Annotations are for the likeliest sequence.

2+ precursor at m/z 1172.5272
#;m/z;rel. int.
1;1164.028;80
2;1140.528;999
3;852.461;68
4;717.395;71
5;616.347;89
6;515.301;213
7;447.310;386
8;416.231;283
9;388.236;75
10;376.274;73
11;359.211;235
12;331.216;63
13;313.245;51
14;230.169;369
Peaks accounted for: {"y1 +K[TMT6plex]": 376.274, "y2 +A": 447.310, "b1 +[TMT6plex]-E": 359.211, "b2 +G": 416.231, "b3 +V": 515.301, "b4 +T": 616.347, "b5 +T": 717.395, "a1": 331.216, "a2": 388.236, "p-CH4SO^2": 1140.528, "cleaved tag": 230.169}
Possible peptides: {"[TMT6plex]-EGVTTYFSGDC[Methylthio]AM[Oxidation]EDAK[TMT6plex]": "probable, 90%"}
PTMs: a TMT 6/10/11-plex tag on the N-terminus, methylthio (MMTS) blocking on C11, oxidation on M13 and a TMT 6/10/11-plex tag on K17
Mass error: -3.2 ppm
Bonds covered: 7 of 16
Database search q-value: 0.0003

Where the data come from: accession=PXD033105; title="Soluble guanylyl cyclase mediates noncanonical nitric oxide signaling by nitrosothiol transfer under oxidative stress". The study's record names Mus musculus and Rattus norvegicus. Digestion protease: trypsin. What were the spectra measured on? Q Exactive HF.